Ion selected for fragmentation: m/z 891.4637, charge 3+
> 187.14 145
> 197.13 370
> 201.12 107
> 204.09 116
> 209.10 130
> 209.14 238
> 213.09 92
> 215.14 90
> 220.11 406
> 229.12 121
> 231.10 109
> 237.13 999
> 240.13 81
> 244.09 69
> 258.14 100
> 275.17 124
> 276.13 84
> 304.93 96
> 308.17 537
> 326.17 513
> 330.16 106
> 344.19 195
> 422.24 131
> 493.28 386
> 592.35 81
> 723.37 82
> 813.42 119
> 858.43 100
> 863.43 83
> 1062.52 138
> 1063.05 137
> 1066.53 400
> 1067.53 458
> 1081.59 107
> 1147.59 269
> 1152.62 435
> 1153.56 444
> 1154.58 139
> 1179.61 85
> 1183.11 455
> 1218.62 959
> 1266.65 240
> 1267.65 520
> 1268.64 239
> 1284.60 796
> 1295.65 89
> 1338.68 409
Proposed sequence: VHAAGLGLIRGEVDMPNEFNIYTR [fairly high]
Modifications: none
Elemental formula: C118H186N34O35S
Monoisotopic mass: 2671.3541 Da
Mass error: +5.7 ppm
Backbone bonds with an ion: 8 of 23
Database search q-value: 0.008
Protein match: Uncharacterized protein (DPMN_118122, A0A9D4JN80)
Organism: Dreissena polymorpha
Measured neutral mass: 2671.369 Da
Peak labels:
mz,ion
237.13,b_2
1218.62,y_22^2
1284.60,y_10
308.17,b_3
1183.11,y_21^2
1153.56,y_9
1147.59,y_20^2
209.14,a_2
1062.52,y_18^2
209.10,internal HA
229.12,internal EV
813.42,y_6
201.12,internal EV-CO
858.43,y_23^3
244.09,internal NE

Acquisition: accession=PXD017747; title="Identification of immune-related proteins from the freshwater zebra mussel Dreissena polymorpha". Sample: Dreissena polymorpha. Peptides were produced with trypsin as the protease. Acquisition instrument: Q Exactive HF.